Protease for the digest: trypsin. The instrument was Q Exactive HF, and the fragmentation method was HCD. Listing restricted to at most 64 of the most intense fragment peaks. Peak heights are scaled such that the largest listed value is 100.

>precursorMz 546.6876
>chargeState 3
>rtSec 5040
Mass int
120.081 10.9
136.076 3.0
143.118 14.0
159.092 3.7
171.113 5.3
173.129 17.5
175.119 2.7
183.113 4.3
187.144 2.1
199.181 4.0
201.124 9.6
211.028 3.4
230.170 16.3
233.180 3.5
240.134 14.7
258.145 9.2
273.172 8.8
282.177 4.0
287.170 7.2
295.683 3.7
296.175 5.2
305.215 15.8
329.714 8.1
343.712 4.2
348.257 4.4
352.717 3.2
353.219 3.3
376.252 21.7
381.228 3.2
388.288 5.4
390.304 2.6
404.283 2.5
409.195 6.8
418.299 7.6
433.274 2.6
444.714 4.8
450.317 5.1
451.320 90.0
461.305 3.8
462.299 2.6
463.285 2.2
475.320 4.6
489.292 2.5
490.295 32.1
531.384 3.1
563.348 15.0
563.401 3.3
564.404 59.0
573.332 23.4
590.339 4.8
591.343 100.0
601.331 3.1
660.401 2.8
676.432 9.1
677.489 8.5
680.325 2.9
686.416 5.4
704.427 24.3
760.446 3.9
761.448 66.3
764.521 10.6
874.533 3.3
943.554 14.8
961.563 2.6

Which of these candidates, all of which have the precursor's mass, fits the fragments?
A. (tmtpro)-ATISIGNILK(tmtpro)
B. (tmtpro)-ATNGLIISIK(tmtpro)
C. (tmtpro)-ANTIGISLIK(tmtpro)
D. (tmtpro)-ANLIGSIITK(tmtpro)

Option C, (tmtpro)-ANTIGISLIK(tmtpro). Ion types: b and y; matched: 5 for A, 7 for B, 11 for C and 3 for D.

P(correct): 99%
Peak annotations: 451.320 (y1), 564.404 (y2), 677.489 (y3), 764.521 (y4), 376.252 (b1), 490.295 (b2), 591.343 (b3), 704.427 (b4), 761.448 (b5), 874.533 (b6), 961.563 (b7), 573.332 (b3-H2O), 686.416 (b4-H2O), 943.554 (b7-H2O), 348.257 (a1), 462.299 (a2), 563.348 (a3), 676.432 (a4), 143.118 (int. IG-CO), 171.113 (int. IG), 173.129 (int. IS-CO), 183.113 (int. IS-H2O), 201.124 (int. IS), 240.134 (int. GIS-H2O), 258.145 (int. GIS), 305.215 (intact tag)